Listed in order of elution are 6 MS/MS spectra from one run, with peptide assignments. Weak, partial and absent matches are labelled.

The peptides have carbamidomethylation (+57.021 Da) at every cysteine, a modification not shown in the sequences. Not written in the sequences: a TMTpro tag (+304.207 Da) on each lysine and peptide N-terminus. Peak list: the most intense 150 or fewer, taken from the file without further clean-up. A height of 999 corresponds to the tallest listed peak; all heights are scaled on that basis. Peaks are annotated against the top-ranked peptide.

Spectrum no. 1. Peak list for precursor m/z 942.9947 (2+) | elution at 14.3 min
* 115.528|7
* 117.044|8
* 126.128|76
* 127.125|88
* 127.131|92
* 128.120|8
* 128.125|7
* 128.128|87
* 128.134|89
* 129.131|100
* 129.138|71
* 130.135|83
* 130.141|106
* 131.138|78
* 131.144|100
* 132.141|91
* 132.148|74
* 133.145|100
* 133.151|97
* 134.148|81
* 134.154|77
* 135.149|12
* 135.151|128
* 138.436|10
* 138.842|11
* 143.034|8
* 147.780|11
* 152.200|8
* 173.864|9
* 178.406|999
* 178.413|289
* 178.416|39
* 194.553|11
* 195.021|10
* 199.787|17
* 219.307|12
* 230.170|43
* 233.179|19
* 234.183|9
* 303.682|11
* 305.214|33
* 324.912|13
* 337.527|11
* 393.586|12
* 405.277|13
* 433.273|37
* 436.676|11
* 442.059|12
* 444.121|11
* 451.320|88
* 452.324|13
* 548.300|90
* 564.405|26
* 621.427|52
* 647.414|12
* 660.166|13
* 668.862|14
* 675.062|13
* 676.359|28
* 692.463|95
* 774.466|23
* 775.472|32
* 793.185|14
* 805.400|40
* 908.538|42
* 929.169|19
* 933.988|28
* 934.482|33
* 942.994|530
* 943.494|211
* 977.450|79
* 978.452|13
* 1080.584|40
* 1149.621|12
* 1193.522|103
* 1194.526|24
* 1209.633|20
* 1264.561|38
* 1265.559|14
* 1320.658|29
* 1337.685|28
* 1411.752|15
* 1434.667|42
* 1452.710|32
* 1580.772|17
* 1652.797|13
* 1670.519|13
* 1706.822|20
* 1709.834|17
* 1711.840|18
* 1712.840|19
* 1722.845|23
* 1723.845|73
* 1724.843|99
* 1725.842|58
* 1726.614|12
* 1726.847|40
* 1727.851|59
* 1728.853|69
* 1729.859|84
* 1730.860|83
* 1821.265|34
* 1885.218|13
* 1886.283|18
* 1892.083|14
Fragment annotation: 126.128 reporter, 127.125 reporter, 127.131 reporter, 128.125 reporter, 128.128 reporter, 128.134 reporter, 129.131 reporter, 129.138 reporter, 130.135 reporter, 130.141 reporter, 131.138 reporter, 131.144 reporter, 132.141 reporter, 132.148 reporter, 133.145 reporter, 133.151 reporter, 134.148 reporter, 134.154 reporter, 135.149 reporter, 135.151 reporter, 305.214 whole tag, 405.277 a1, 433.273 b1, 451.320 y1, 452.324 y1 M+1, 548.300 b2, 564.405 y2, 621.427 y3, 676.359 b3, 692.463 y4, 805.400 b4, 908.538 y6, 933.988 parent-18^2+, 934.482 parent-18^2+ M+1, 942.994 parent^2+, 943.494 parent^2+ M+1, 977.450 b6, 978.452 b6 M+1, 1080.584 y8, 1193.522 b8, 1194.526 b8 M+1, 1209.633 y9, 1264.561 b9, 1265.559 b9 M+1, 1320.658 y10-17, 1337.685 y10, 1434.667 b11, 1452.710 y11
Proposed peptide: QDQEGDTDAGLK
Chance of being right: 99%
Alternative assignments: none in contention
Share of listed intensity explained: 57%
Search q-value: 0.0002
Protein: Microtubule-associated protein tau (MAPT, P10636)
Location: 33-44
Measured neutral mass: 1883.975 Da

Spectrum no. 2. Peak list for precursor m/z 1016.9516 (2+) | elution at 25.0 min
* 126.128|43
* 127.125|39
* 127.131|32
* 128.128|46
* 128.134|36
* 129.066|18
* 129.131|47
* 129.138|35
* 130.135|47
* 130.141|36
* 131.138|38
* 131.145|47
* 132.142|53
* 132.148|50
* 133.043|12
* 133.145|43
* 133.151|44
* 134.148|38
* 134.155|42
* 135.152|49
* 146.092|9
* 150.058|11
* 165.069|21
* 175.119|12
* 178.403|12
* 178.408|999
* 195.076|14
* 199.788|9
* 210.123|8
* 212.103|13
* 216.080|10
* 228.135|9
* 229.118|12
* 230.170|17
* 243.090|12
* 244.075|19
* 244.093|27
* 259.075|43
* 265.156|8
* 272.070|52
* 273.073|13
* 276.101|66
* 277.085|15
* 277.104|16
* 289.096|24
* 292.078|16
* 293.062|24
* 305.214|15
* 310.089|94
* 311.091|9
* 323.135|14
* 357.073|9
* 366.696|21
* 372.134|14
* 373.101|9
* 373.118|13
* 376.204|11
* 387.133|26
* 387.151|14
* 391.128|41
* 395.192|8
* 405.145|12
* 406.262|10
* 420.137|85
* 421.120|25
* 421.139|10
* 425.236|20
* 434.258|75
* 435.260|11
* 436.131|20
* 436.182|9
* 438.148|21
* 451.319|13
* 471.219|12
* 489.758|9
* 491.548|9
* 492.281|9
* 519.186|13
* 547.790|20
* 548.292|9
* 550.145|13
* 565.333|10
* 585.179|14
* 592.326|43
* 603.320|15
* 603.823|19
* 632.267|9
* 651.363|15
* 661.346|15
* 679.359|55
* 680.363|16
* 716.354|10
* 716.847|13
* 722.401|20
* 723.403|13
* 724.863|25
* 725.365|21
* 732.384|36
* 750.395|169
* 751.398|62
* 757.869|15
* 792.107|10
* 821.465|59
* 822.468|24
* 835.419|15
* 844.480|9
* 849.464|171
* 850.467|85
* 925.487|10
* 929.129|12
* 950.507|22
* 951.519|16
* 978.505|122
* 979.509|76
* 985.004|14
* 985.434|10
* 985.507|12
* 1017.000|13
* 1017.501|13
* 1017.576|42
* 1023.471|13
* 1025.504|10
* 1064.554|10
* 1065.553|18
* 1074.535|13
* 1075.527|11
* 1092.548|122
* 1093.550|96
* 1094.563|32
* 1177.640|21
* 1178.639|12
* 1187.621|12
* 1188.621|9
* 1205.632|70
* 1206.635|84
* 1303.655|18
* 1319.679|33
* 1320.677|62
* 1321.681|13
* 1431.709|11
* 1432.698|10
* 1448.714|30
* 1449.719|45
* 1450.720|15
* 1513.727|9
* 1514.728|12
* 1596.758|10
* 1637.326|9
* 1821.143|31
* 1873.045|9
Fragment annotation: 126.128 reporter, 127.125 reporter, 127.131 reporter, 128.128 reporter, 128.134 reporter, 129.131 reporter, 129.138 reporter, 130.135 reporter, 130.141 reporter, 131.138 reporter, 131.145 reporter, 132.142 reporter, 132.148 reporter, 133.043 immonium C(cam), 133.145 reporter, 133.151 reporter, 134.148 reporter, 134.155 reporter, 135.152 reporter, 150.058 y1, 292.078 y2-18, 305.214 whole tag, 310.089 y2, 311.091 y2 M+1, 373.118 int NEM[+15.9949]-18, 387.133 int EM[+15.9949]Q-18, 391.128 int NEM[+15.9949], 405.145 int EM[+15.9949]Q, 406.262 a1, 420.137 y3-18, 421.120 y3-17, 421.139 y3-18 M+1, 434.258 b1, 435.260 b1 M+1, 436.131 int M[+15.9949]QC, 438.148 y3, 471.219 int ENLN, 519.186 int NEM[+15.9949]Q, 585.179 y4, 592.326 b3, 651.363 a4, 661.346 b4-18, 679.359 b4, 680.363 b4 M+1, 722.401 a5, 723.403 a5 M+1, 732.384 b5-18, 750.395 b5, 751.398 b5 M+1, 821.465 a6, 822.468 a6 M+1, 849.464 b6, 850.467 b6 M+1, 950.507 a7, 978.505 b7, 979.509 b7 M+1, 1064.554 a8, 1074.535 b8-18, 1092.548 b8, 1093.550 b8 M+1, 1177.640 a9, 1178.639 a9 M+1, 1187.621 b9-18, 1188.621 b9-18 M+1, 1205.632 b9, 1206.635 b9 M+1, 1319.679 b10, 1448.714 b11, 1449.719 b11 M+1, 1450.720 b11 M+2
Proposed peptide: EGTSAVENLNEM[+15.9949]QCM
Chance of being right: 99%
Alternative assignments: none in contention
Share of listed intensity explained: 56%
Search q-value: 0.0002
Protein: N-alpha-acetyltransferase 15, NatA auxiliary subunit (NAA15, Q9BXJ9)
Location: 471-485
Measured neutral mass: 2031.889 Da

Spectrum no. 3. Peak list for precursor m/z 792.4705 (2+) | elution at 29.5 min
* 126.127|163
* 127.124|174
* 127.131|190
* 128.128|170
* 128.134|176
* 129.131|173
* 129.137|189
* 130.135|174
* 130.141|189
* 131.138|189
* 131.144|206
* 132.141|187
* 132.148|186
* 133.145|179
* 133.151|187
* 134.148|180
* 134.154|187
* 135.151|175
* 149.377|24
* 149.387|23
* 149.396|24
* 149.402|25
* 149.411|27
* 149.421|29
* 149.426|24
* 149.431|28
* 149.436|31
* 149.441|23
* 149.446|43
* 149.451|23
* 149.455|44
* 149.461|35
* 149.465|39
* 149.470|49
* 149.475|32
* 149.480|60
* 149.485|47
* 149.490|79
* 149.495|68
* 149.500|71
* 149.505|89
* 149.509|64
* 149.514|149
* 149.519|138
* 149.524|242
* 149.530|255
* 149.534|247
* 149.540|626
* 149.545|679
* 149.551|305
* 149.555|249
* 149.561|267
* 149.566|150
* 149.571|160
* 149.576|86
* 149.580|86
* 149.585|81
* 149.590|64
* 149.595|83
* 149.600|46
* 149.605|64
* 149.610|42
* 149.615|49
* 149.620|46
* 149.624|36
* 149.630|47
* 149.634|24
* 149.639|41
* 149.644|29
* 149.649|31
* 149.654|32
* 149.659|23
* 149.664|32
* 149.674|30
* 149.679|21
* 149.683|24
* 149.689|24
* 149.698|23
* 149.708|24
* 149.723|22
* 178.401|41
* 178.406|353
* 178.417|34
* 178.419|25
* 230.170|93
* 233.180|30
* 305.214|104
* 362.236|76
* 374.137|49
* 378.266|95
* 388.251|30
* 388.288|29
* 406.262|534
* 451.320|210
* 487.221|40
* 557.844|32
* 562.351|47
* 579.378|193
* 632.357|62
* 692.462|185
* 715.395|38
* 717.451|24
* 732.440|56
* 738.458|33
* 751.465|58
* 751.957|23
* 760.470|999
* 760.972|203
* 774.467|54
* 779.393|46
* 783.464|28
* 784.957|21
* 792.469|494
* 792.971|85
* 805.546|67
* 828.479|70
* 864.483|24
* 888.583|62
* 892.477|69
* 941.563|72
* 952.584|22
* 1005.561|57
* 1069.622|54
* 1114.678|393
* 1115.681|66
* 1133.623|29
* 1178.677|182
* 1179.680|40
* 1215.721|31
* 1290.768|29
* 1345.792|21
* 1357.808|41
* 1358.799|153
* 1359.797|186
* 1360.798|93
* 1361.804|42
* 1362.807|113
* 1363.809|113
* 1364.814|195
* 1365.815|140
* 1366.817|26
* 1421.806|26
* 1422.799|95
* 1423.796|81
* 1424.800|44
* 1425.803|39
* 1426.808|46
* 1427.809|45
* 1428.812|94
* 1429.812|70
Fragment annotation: 126.127 reporter, 127.124 reporter, 127.131 reporter, 128.128 reporter, 128.134 reporter, 129.131 reporter, 129.137 reporter, 130.135 reporter, 130.141 reporter, 131.138 reporter, 131.144 reporter, 132.141 reporter, 132.148 reporter, 133.145 reporter, 133.151 reporter, 134.148 reporter, 134.154 reporter, 135.151 reporter, 305.214 whole tag, 378.266 a1, 406.262 b1, 451.320 y1, 562.351 y2-17, 579.378 y2, 632.357 b3, 692.462 y3, 715.395 b4-64, 760.470 parent-64^2+, 760.972 parent-64^2+ M+1, 779.393 b4, 783.464 parent-18^2+, 792.469 parent^2+, 792.971 parent^2+ M+1, 805.546 y4, 828.479 b5-64, 864.483 a5, 888.583 y5-64, 892.477 b5, 941.563 b6-64, 952.584 y5, 1005.561 b6, 1069.622 b7-64, 1114.678 y7-64, 1115.681 y7-64 M+1, 1133.623 b7, 1178.677 y7, 1179.680 y7 M+1
Proposed peptide: TPEM[+15.9949]IIQK
Chance of being right: 99%
Alternative assignments: none in contention
Share of listed intensity explained: 48%
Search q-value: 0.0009
Protein: Neuroblast differentiation-associated protein AHNAK (AHNAK, Q09666)
Location: 490-497
Measured neutral mass: 1582.926 Da

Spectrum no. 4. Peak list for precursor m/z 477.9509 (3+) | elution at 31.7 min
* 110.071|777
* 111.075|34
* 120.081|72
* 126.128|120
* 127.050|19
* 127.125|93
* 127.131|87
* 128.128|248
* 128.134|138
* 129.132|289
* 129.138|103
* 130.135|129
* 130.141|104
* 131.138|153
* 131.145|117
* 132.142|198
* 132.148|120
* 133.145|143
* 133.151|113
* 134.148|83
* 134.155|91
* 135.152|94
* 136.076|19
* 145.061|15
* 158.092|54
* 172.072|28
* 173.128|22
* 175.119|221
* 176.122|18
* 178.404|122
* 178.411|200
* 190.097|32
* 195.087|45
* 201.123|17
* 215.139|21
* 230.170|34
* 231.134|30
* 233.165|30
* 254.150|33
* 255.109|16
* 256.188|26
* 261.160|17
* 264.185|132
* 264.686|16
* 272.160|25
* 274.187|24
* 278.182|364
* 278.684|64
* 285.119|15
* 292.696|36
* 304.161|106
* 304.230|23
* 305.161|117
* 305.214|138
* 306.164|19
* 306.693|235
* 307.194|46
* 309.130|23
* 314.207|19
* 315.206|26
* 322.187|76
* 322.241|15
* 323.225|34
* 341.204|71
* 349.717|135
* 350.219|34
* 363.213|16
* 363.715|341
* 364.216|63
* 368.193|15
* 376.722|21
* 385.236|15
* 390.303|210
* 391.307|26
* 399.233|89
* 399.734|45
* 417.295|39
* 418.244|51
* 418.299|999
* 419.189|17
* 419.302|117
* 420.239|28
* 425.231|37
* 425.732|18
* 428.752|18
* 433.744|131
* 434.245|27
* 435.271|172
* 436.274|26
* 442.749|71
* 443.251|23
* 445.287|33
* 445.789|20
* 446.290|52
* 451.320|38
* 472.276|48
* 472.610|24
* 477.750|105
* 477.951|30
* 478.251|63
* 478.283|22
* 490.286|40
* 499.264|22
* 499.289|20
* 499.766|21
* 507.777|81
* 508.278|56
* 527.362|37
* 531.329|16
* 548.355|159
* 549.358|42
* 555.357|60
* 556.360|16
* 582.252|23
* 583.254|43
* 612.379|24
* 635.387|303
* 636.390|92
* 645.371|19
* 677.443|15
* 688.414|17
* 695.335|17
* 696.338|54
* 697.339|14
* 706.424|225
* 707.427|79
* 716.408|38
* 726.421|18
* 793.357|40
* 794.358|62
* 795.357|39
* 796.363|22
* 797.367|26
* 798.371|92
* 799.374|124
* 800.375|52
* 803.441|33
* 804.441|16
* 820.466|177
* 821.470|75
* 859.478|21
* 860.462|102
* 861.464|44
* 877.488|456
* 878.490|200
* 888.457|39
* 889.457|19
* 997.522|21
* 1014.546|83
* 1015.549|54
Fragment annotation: 110.071 immonium H, 111.075 immonium H M+1, 120.081 immonium F, 126.128 reporter, 127.125 reporter, 127.131 reporter, 128.128 reporter, 128.134 reporter, 129.132 reporter, 129.138 reporter, 130.135 reporter, 130.141 reporter, 131.138 reporter, 131.145 reporter, 132.142 reporter, 132.148 reporter, 133.145 reporter, 133.151 reporter, 134.148 reporter, 134.155 reporter, 135.152 reporter, 158.092 y1-17, 172.072 int GN, 173.128 int SL-28, 175.119 y1, 176.122 y1 M+1, 195.087 int HG, 201.123 int SL, 233.165 int LF-28, 254.150 int ASL-18, 261.160 int LF, 272.160 int ASL, 278.182 b2^2+, 278.684 b2^2+ M+1, 305.161 y2-17, 305.214 whole tag, 306.164 y2-17 M+1, 306.693 b3^2+, 307.194 b3^2+ M+1, 309.130 int HGN, 314.207 int SLL, 322.187 y2, 363.715 b4^2+, 364.216 b4^2+ M+1, 390.303 a1, 391.307 a1 M+1, 399.233 b5^2+, 399.734 b5^2+ M+1, 418.244 y3-17, 418.299 b1, 419.302 b1 M+1, 433.744 b6-18^2+, 434.245 b6-18^2+ M+1, 435.271 y3, 436.274 y3 M+1, 442.749 b6^2+, 443.251 b6^2+ M+1, 472.276 parent-17^3+, 472.610 parent-17^3+ M+1, 477.951 parent^3+, 478.283 parent^3+ M+1, 490.286 b7-18^2+, 499.264 y9-17^2+, 499.289 b7^2+, 499.766 y9-17^2+ M+1, 507.777 y9^2+, 508.278 y9^2+ M+1, 527.362 a2, 531.329 y4-17, 548.355 y4, 549.358 y4 M+1, 555.357 b2, 556.360 b2 M+1, 612.379 b3, 635.387 y5, 636.390 y5 M+1, 688.414 y6-18, 706.424 y6, 707.427 y6 M+1, 726.421 b4, 803.441 y7-17, 804.441 y7-17 M+1, 820.466 y7, 821.470 y7 M+1, 859.478 y8-18, 860.462 y8-17, 861.464 y8-17 M+1, 877.488 y8, 878.490 y8 M+1, 997.522 y9-17, 1014.546 y9, 1015.549 y9 M+1
Proposed peptide: LHGNASLLFR
Chance of being right: 99%
Alternative assignments: none in contention
Share of listed intensity explained: 80%
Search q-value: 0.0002
Protein: Breast cancer anti-estrogen resistance protein 1 (BCAR1, P56945)
Location: 597-606
Measured neutral mass: 1430.831 Da

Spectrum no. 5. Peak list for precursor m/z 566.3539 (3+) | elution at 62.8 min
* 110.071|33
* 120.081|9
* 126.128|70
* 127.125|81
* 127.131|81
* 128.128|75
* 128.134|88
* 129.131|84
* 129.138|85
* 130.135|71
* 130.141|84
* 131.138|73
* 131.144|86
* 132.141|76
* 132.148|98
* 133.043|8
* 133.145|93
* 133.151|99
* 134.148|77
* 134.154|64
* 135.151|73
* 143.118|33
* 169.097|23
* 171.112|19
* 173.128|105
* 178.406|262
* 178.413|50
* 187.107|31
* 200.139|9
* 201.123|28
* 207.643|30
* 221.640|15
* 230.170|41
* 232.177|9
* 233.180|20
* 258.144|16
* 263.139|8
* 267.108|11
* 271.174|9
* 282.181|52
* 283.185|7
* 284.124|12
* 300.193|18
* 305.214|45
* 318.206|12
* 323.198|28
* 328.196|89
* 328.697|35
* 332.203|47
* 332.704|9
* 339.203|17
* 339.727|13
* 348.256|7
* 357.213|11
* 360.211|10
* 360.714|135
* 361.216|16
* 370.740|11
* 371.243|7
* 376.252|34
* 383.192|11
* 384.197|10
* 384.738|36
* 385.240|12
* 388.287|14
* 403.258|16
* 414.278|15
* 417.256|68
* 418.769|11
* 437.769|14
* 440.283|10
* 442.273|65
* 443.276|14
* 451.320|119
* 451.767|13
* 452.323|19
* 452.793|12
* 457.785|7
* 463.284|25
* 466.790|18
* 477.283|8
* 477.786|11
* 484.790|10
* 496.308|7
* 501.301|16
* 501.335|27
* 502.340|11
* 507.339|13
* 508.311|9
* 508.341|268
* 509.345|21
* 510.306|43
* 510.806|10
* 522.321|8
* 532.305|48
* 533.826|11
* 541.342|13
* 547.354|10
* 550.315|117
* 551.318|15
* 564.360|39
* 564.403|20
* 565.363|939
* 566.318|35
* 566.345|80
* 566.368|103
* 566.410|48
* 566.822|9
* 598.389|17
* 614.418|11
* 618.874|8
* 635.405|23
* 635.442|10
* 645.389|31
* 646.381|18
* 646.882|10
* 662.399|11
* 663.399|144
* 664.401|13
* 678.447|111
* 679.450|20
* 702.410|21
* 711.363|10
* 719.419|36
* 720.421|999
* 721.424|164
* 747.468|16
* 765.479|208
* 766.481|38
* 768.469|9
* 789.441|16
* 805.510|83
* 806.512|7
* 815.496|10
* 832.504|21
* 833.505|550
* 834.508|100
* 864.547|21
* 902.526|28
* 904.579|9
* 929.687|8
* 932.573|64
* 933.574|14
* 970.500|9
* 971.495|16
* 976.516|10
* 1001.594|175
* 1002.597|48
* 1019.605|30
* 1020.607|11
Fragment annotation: 126.128 reporter, 127.125 reporter, 127.131 reporter, 128.128 reporter, 128.134 reporter, 129.131 reporter, 129.138 reporter, 130.135 reporter, 130.141 reporter, 131.138 reporter, 131.144 reporter, 132.141 reporter, 132.148 reporter, 133.145 reporter, 133.151 reporter, 134.148 reporter, 134.154 reporter, 135.151 reporter, 143.118 int LG-28, 169.097 int VS-18, 171.112 int LG, 173.128 int SL-28, 187.107 int VS, 201.123 int SL, 258.144 int SLG, 282.181 int LVS-18, 283.185 int LVS-18 M+1, 300.193 int LVS, 305.214 whole tag, 339.727 y4^2+, 348.256 a1, 357.213 int GLVS, 376.252 b1, 451.320 y1, 452.323 y1 M+1, 463.284 b2, 508.341 y2, 509.345 y2 M+1, 522.321 a3, 532.305 b3-18, 547.354 y3-18, 550.315 b3, 551.318 b3 M+1, 635.405 a4, 645.389 b4-18, 663.399 b4, 664.401 b4 M+1, 678.447 y4, 679.450 y4 M+1, 702.410 b5-18, 720.421 b5, 721.424 b5 M+1, 747.468 y5-18, 765.479 y5, 766.481 y5 M+1, 805.510 a6, 806.512 a6 M+1, 815.496 b6-18, 833.505 b6, 834.508 b6 M+1, 864.547 y6, 904.579 a7, 932.573 b7, 933.574 b7 M+1, 1001.594 b8-18, 1002.597 b8-18 M+1, 1019.605 b8, 1020.607 b8 M+1
Proposed peptide: ASSLGLVSLGGK
Chance of being right: 99%
Alternative assignments: none in contention
Share of listed intensity explained: 65%
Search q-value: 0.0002
Protein: Serpin H1 (SERPINH1, P50454)
Location: 75-86
Measured neutral mass: 1696.040 Da

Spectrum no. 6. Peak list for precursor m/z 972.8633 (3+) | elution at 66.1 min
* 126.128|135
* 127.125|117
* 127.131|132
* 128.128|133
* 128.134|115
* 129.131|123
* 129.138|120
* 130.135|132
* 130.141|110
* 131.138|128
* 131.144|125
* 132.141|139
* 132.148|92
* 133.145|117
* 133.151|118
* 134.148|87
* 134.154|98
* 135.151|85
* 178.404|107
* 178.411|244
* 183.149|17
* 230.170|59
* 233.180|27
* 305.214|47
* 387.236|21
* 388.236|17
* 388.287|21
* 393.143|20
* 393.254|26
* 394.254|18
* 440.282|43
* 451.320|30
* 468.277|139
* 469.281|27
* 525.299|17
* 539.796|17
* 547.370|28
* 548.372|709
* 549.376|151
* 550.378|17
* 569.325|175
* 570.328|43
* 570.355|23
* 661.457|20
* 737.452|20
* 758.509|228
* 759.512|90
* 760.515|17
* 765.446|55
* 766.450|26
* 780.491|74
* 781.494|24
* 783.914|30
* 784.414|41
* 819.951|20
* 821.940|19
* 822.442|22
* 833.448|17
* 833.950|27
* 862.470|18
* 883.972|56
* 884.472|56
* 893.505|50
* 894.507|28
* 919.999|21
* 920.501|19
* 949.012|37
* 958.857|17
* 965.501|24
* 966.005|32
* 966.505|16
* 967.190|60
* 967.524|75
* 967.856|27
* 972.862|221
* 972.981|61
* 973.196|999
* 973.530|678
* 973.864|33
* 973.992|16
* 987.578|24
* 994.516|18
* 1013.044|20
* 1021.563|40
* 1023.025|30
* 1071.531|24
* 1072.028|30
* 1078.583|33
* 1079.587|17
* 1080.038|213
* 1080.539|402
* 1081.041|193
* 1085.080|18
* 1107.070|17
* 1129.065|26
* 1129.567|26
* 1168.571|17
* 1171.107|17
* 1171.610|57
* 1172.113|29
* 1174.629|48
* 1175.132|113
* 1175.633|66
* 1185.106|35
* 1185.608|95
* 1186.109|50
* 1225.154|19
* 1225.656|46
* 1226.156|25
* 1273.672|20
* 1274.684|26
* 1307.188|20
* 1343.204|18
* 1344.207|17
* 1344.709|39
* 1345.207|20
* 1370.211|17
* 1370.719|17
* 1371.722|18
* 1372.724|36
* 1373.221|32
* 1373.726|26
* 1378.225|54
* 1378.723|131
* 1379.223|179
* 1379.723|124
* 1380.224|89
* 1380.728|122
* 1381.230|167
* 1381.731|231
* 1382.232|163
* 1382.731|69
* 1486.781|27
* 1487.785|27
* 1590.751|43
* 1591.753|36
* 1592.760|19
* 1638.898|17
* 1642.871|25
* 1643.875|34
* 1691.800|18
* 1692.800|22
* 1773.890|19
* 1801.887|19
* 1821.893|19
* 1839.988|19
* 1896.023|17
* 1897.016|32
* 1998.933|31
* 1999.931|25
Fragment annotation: -
Proposed peptide: unidentified
Measured neutral mass: 2915.568 Da

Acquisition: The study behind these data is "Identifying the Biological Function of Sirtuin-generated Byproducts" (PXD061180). The specimen is from Homo sapiens. Sample conditions: strain: HCT116; material: cell lysate; extract: soluble fraction after 48-58 °C heat gradient; multiplexed treatments: water control, O-acetyl-ADP-ribose, ADP-ribose, nicotinamide, NAD, AMP (1 mM each). The sample was digested using trypsin. Measured on Orbitrap Fusion Lumos (HCD).